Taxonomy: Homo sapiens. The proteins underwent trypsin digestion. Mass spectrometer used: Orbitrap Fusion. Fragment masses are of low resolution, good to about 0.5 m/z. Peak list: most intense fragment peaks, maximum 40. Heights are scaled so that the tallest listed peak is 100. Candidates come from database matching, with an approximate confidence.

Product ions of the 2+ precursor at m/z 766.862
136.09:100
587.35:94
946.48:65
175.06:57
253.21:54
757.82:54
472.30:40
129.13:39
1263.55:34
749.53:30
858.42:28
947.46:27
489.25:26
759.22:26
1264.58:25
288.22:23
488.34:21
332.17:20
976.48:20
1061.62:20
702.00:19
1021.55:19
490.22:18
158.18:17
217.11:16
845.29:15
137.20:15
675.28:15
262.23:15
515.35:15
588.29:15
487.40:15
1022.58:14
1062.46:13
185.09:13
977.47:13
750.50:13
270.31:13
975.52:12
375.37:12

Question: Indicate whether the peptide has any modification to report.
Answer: None to report.

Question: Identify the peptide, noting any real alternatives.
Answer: LRSDDTAVYYCAR [99%]

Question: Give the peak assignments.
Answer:
ion	m/z
immonium Y	136.09
b5	587.35
y8	946.48
y1	175.06
b2-NH3	253.21
prec-H2O 2+	757.82
b4	472.30
y11	1263.55
b8	858.42
y8 iso1	947.46
y11 iso1	1264.58
y3-NH3	332.17
y9	1061.62
b9	1021.55
y1-NH3	158.18
y7	845.29
y5	675.28
b5 iso1	588.29
b9 iso1	1022.58
y9 iso1	1062.46
b2	270.31

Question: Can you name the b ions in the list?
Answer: b2, b4, b5, b8 and b9.

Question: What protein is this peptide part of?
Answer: Immunoglobulin heavy variable 1-2 (IGHV1-2, P23083), residues 105 to 117 (shared; other genes: 1).